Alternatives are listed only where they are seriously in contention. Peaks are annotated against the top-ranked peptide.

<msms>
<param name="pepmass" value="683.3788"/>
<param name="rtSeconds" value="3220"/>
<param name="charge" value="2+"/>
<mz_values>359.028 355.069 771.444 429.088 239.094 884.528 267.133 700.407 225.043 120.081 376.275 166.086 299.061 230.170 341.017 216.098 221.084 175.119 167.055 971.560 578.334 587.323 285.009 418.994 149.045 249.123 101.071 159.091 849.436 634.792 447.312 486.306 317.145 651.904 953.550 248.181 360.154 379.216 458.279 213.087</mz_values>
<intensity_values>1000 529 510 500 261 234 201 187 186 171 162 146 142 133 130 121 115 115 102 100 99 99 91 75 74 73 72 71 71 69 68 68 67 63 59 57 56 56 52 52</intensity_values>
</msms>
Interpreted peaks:
166.086	y1 +F
267.133	y2 +T
458.279	b2 +(tmt)-ID
587.323	b3 +E
700.407	b4 +L
771.444	b5 +A
884.528	b6 +L
971.560	b7 +S
249.123	y2-H2O
953.550	b7-H2O
317.145	SQT internal
101.071	Imm-Q
120.081	Imm-F
230.170	whole tag
Proposed peptide: (tmt)-IDELALSQTF
Certainty: 99%
Lower-ranked matches: nothing close
Mods: a TMT 6/10/11-plex tag on the N-terminus | Precursor mass error: +2.9 ppm | Intensity explained: 33% | Backbone bonds with an ion: 8 of 9 | Neutral mass: 1364.743 Da | Order not shown by the fragments: I1-D2

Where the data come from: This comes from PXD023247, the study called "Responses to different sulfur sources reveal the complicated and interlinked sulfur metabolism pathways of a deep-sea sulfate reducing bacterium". The biological material was derived from Oceanidesulfovibrio marinus. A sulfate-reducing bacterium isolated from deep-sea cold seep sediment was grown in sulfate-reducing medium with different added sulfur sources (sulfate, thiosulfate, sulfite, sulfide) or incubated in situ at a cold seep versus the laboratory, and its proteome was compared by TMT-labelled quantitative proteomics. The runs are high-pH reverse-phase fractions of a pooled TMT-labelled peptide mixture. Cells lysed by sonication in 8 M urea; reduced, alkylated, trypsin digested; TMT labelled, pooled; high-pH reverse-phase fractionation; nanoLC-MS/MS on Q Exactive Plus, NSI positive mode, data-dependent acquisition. Cleavage enzyme: trypsin. The instrument was Q Exactive Plus, and the fragmentation method was HCD.